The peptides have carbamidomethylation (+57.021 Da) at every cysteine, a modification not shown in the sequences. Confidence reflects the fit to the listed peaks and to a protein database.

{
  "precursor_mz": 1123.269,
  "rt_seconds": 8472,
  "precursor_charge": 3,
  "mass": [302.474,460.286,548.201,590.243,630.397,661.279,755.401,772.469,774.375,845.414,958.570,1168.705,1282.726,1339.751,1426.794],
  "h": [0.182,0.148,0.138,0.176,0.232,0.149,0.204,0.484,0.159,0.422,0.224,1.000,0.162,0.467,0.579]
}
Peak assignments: 460.286 [y4]; 630.397 [y6]; 772.469 [y8]; 958.570 [y10]; 1168.705 [y12]; 1282.726 [y13]; 1339.751 [y14]; 1426.794 [y15]; 548.201 [b5]; 661.279 [b6]; 774.375 [b7]; 845.414 [b8]
Matches: {"ADVM(+15.99)DLLAPLGPVYQAGTLSGNPLSVAAGLATLR": "90%"}
Modified residues: oxidation on M4
Elemental formula: C149H247N39O47S
Matched intensity: 88%
Backbone bonds with an ion: 12 of 33
Measured neutral mass: 3366.785 Da
Order not shown by the fragments: A1-D5, P9-L19, P23-L24, S25-V26, G29-L30, A31-R34

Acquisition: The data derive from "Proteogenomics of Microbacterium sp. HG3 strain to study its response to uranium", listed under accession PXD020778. Sample organism: Microbacterium sp. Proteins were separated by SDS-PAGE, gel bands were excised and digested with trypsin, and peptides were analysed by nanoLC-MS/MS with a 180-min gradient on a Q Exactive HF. Sample details: strain: HG3. Proteins were digested with trypsin. The instrument in this experiment was Q Exactive HF.